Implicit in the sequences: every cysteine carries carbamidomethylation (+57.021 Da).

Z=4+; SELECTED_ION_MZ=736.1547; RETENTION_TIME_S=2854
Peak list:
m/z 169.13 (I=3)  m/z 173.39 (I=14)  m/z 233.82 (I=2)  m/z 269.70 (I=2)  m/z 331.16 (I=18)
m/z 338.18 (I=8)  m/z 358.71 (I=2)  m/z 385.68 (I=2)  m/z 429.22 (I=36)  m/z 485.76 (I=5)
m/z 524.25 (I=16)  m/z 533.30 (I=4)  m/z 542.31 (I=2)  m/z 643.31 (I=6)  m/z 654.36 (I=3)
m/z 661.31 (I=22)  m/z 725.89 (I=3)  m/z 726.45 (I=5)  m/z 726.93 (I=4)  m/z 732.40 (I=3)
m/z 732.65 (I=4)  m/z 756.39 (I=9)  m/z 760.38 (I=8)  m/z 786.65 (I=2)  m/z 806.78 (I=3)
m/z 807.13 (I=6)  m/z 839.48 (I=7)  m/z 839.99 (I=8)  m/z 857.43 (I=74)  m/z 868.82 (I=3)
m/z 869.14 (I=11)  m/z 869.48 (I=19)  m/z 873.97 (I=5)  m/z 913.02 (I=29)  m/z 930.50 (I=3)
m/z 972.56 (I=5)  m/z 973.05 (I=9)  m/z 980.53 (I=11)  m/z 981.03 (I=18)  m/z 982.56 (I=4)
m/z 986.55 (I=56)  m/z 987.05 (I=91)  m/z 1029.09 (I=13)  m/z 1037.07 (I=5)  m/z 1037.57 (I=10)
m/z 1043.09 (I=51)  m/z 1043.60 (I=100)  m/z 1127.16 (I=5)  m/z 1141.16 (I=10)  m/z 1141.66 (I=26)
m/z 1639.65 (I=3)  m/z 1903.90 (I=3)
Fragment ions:
y5++	331.16
y2+	338.18
y7++	429.22
y8++	485.76
y4+	524.25
b9-H2O++	533.30
b9++	542.31
b5+	643.31
y5+	661.31
b6+	756.39
y6+	760.38
b14++	839.48
b14++ isotope	839.99
y7+	857.43
b22+++	868.82
b7+	869.48
b15++	913.02
y16++	980.53
y16++ isotope	981.03
b8+	982.56
b16++	986.55
b16++ isotope	987.05
y17++	1037.07
y17++ isotope	1037.57
b17++	1043.09
b17++ isotope	1043.60
b19++	1141.16
b19++ isotope	1141.66
Ranking:
- RDELELLITLVRPEFFIPVHGEYR (prob. 0.99)
Modified residues: none | Mass error: +1.2 ppm | Cleavages seen: 13 of 23 | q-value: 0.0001 | Protein match: Ribonuclease J 1 (rnjA, A0A0D8FVU2) | Species: Ferrimicrobium acidiphilum | Measured neutral mass: 2940.590 Da

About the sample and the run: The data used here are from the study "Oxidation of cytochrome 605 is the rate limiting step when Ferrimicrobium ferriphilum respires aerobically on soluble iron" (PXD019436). Source organism: Ferrimicrobium acidiphilum DSM 19497. The sample: run type: fraction series; strain: DSM 19497; material: cells; fraction: basic reverse phase fraction 06. The sample was digested using trypsin. Tandem mass spectra were obtained on Orbitrap Fusion by means of HCD fragmentation.